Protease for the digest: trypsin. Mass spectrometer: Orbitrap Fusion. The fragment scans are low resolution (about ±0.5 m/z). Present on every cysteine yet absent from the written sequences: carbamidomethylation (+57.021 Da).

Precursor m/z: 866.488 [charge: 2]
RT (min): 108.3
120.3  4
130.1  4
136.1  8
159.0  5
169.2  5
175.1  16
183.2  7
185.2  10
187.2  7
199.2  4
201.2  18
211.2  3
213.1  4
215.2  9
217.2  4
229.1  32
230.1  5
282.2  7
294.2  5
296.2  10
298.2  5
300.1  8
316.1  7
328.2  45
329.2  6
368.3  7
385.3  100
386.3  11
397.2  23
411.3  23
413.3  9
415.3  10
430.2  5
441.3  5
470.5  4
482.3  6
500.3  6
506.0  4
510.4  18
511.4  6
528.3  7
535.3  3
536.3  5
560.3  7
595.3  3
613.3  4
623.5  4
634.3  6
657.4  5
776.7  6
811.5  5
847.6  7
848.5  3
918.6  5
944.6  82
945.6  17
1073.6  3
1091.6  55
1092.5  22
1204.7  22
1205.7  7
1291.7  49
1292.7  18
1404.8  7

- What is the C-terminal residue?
  Arginine (R)

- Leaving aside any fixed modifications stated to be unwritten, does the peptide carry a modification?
  Nope.

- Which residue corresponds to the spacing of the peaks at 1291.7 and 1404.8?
  Peak-to-peak difference 113.1; matches leucine or isoleucine (L/I), residue mass 113.1.

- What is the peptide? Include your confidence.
  IDVISIFPAYLDPIR
Probability correct: 0.99

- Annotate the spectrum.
  136.1 immonium Y; 175.1 y1; 201.2 a2; 211.2 b2-H2O; 229.1 b2; 300.1 a3; 328.2 b3; 368.3 y3-NH3; 385.3 y3; 386.3 y3 13C; 413.3 a4; 415.3 y7-H2O²⁺; 441.3 b4; 482.3 y4-H2O; 510.4 b5-H2O; 511.4 b5-H2O 13C; 528.3 b5; 595.3 y5-H2O; 623.5 b6-H2O; 847.6 y7; 848.5 y7 13C; 944.6 y8; 945.6 y8 13C; 1073.6 y9-H2O; 1091.6 y9; 1092.5 y9 13C; 1204.7 y10; 1205.7 y10 13C; 1291.7 y11; 1292.7 y11 13C; 1404.8 y12

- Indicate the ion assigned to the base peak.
  Assignment for m/z 385.3: y3, i.e. the last 3 residues (PIR), charge 1+.

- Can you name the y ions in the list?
  y1, y3, y7, y8, y9, y10, y11 and y12.

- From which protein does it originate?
  tRNA (guanine-N(1)-)-methyltransferase (trmD, A0QV40), residues 3 to 17.